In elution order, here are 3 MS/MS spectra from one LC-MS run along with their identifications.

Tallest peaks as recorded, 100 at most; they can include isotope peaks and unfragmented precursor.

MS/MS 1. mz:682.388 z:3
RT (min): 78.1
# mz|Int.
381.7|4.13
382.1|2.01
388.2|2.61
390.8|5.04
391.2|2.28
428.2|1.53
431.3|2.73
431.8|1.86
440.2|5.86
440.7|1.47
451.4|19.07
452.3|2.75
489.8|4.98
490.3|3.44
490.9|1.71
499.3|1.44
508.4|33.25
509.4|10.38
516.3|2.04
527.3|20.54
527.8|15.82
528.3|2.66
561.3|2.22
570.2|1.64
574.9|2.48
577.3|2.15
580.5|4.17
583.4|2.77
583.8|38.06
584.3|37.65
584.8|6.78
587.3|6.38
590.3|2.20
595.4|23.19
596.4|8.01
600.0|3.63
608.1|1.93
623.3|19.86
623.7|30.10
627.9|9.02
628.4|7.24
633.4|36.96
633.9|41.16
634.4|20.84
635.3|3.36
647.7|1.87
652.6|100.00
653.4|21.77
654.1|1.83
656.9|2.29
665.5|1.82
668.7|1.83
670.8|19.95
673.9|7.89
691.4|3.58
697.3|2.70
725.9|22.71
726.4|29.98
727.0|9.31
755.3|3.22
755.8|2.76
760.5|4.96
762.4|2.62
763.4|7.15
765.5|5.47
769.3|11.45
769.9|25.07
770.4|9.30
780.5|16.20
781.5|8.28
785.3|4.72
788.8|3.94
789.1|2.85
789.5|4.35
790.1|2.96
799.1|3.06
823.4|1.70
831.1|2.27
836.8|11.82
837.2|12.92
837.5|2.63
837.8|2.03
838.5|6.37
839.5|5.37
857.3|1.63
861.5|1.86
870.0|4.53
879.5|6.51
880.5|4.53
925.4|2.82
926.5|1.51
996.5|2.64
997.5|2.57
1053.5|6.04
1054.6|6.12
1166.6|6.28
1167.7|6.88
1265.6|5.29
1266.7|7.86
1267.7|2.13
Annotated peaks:
451.4  y1
508.4  y2
595.4  y3
652.6  y4
780.5  y5
879.5  y6
691.4  b4
838.5  b5
996.5  b7
1053.5  b8
527.3  b8 2+
1166.6  b9
583.8  b9 2+
633.4  b10 2+
769.9  b13 2+
763.4  y5-NH3
452.3  y1 isotope
509.4  y2 isotope
596.4  y3 isotope
781.5  y5 isotope
880.5  y6 isotope
Candidates:
  [TMTpro]-GDTLFSAGIVQGSGK[TMTpro] [high, 99%]
Modified residues: a TMTpro tag on the N-terminus and a TMTpro tag on K15; Molecular formula: C78[13C]14H151N19[15N]4O28; Monoisotopic mass: 2044.1450 Da; Cleavages seen: 10 of 14; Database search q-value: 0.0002; Protein match: Ribosome-binding ATPase YchF (ychF, A0A291QEH1); Neutral mass: 2044.142 Da

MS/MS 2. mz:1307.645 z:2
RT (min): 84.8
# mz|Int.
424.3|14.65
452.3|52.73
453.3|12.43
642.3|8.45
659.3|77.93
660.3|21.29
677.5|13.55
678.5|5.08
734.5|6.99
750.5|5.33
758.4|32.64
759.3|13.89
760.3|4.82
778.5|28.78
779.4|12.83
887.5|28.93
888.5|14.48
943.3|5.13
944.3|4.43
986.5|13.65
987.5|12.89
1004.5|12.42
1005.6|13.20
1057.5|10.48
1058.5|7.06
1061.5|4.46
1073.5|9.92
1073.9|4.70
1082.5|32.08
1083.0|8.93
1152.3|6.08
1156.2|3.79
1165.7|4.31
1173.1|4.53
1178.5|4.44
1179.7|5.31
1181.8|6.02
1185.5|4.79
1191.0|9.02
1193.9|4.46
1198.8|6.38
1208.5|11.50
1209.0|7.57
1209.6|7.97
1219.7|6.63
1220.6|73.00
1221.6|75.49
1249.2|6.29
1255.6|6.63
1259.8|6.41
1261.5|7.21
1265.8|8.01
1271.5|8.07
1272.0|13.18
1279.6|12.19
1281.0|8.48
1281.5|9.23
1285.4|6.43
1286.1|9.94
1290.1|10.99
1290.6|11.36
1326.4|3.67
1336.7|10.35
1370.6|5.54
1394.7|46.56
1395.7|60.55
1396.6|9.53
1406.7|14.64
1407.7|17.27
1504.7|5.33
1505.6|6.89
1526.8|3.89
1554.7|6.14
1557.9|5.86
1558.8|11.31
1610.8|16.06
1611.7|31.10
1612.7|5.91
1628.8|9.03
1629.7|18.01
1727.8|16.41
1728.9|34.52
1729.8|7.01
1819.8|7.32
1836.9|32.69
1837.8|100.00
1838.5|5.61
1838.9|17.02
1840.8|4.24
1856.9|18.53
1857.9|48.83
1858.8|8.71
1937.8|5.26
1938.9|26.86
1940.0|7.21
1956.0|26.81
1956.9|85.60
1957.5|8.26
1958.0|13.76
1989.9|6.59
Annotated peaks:
659.3  y6
758.4  y7
887.5  y8
986.5  y9
1057.5  y10
1220.6  y11
1406.7  y13
1610.8  y15
1836.9  y17
1082.5  y20 2+
452.3  b1
677.5  b3
778.5  b4
1004.5  b6
1061.5  b7
1208.5  b8
1279.6  b9
1394.7  b10
1557.9  b11
1628.8  b12
1727.8  b13
1856.9  b14
1956.0  b15
642.3  y6-NH3
1819.8  y17-NH3
1611.7  b12-NH3
1938.9  b15-NH3
424.3  a1
750.5  a4
453.3  b1 isotope
678.5  b3 isotope
759.3  y7 isotope
779.4  b4 isotope
888.5  y8 isotope
1058.5  y10 isotope
1612.7  b12-NH3 isotope
1940.0  b15-NH3 isotope
Candidates:
  [TMTpro]-FPQTPEGFADYAVEVPSQGDR [high, 99%]
Modified residues: a TMTpro tag on the N-terminus; Molecular formula: C111[13C]7H173N27[15N]2O38; Monoisotopic mass: 2613.2672 Da; Cleavages seen: 13 of 20; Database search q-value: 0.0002; Protein match: AMP-dependent synthetase/ligase domain-containing protein (KY5_3206, A0A291Q9W1); Neutral mass: 2613.275 Da

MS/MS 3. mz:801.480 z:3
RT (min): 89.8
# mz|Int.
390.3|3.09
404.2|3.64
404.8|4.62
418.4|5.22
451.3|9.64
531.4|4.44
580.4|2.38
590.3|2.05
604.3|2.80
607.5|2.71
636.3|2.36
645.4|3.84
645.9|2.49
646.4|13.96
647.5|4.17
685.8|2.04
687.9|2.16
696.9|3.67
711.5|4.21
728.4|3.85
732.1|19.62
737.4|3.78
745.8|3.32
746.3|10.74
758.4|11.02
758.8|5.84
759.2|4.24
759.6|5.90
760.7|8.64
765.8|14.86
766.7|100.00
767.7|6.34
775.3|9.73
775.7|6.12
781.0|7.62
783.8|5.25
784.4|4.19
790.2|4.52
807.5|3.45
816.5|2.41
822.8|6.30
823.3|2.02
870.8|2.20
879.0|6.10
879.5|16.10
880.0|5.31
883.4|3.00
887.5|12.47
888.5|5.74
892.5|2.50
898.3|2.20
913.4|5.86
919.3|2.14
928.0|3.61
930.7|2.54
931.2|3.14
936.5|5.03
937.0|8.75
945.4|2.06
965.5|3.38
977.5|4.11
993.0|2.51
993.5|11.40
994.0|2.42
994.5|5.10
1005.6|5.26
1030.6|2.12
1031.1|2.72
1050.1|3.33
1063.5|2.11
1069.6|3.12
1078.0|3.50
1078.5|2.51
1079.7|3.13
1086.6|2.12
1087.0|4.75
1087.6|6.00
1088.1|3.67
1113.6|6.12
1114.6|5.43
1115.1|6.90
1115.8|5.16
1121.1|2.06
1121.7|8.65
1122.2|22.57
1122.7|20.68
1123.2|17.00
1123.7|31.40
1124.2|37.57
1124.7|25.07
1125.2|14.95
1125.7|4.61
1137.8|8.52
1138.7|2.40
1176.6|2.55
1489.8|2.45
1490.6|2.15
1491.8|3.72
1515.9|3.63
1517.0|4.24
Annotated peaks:
607.5  y2
1063.5  y6
1176.6  y7
1515.9  y10
758.4  y10 2+
879.5  y13 2+
993.5  y15 2+
418.4  b1
531.4  b2
646.4  b3
816.5  b5
887.5  b6
1113.6  b8
390.3  a1
647.5  b3 isotope
888.5  b6 isotope
1517.0  y10 isotope
Candidates:
  [TMTpro]-LLDLGAPEIIVNNEK[TMTpro]R [fairly high, 90%]
Modified residues: a TMTpro tag on the N-terminus and a TMTpro tag on K15; Molecular formula: C95[13C]14H186N24[15N]4O31; Monoisotopic mass: 2401.4190 Da; Cleavages seen: 9 of 15; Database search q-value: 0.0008; Protein match: DNA-directed RNA polymerase subunit beta' (rpoC, A0ABY3WDV2); Neutral mass: 2401.418 Da

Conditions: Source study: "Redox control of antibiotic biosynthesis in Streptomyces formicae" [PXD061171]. The material is from Streptomyces formicae. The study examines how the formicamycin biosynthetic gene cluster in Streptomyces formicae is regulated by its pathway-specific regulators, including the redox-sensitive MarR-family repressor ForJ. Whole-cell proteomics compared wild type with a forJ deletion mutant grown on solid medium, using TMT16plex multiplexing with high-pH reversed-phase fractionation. Enzyme: trypsin. Acquired on Orbitrap Eclipse with CID. Fragments were measured at unit resolution, so match them within 0.5 m/z.